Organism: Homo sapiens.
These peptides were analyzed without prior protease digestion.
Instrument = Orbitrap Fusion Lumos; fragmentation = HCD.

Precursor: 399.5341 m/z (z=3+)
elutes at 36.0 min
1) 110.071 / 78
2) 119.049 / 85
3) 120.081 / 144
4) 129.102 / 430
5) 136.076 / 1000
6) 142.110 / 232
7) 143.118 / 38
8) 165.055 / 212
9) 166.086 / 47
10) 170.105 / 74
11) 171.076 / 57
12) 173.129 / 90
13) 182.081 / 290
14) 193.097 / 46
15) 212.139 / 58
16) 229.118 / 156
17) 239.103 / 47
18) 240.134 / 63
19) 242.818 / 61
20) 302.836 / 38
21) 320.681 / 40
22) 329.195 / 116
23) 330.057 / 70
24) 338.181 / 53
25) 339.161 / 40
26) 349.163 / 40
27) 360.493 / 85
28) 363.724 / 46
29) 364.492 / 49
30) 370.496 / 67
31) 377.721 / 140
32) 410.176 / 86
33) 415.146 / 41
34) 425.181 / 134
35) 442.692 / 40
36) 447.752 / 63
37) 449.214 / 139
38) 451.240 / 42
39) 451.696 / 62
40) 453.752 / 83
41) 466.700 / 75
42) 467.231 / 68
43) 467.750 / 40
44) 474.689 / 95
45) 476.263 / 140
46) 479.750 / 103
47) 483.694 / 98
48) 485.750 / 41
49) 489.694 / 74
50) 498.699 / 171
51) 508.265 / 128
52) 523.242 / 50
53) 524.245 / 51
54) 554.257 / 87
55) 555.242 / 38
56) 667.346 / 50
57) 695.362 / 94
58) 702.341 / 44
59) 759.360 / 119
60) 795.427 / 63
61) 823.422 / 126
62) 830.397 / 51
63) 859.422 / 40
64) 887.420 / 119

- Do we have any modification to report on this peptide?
  Yes; oxidation on M7.

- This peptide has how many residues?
  The peptide is 10 residues long.

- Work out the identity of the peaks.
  [(120.081, "b2-H2O^2"), (136.076, "imm. Y"), (182.081, "y1"), (239.103, "y2"), (240.134, "b2-NH3"), (320.681, "b5-NH3^2"), (329.195, "b5^2"), (377.721, "b6^2"), (451.240, "b7^2"), (479.750, "b8^2"), (508.265, "b9^2")]

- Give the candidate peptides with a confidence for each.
  KQFRPPM[Oxidation]GGY [0.99]

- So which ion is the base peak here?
  At m/z 136.076 the ion is imm. Y, which denotes the immonium ion of tyrosine.